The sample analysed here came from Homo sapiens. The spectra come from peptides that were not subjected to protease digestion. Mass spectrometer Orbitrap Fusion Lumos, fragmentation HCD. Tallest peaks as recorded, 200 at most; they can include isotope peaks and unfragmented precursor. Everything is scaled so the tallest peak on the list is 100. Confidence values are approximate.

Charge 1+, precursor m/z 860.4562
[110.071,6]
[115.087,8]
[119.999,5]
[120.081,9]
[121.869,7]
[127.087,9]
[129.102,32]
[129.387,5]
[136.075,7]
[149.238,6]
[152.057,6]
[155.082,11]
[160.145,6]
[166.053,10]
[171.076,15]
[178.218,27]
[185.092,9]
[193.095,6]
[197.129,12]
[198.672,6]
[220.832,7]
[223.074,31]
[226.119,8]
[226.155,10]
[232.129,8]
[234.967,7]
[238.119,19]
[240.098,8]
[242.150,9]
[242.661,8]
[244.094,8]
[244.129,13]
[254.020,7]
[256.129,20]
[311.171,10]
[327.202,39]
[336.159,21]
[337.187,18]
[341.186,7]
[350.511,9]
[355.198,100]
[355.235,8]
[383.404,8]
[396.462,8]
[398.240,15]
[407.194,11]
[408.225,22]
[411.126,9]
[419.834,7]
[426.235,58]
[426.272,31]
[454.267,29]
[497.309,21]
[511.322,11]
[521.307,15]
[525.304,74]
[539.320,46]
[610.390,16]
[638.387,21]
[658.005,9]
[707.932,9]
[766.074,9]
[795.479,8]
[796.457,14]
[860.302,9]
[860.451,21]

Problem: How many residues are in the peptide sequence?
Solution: The peptide is 9 residues long.

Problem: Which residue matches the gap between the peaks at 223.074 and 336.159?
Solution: A difference of 113.085 is observed; it matches leucine or isoleucine (L/I), residue mass 113.084.

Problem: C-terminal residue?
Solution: M (methionine).

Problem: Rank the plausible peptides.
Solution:
#1 VPSAVALGM[+15.9949] [high, 90%]
#2 LSPGVALGM[+15.9949] [very low, 5%]

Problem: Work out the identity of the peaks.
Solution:
355.20: b4
525.30: b6
426.24: int(PSAVA)
539.32: int(PSAVAL)
327.20: a4
223.07: y2
426.27: a5
454.27: b5
336.16: y3
638.39: b7
860.45: p
497.31: a6
256.13: int(PSA)
238.12: int(PSA-H2O)
337.19: b4-H2O
610.39: a7
796.46: p-CH4SO
197.13: b2
407.19: y4
166.05: y1
242.15: int(AVA)
355.24: int(AVAL)

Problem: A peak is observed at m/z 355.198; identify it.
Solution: m/z 355.198 is identified as b4, representing the first 4 residues (VPSA), charge 1+.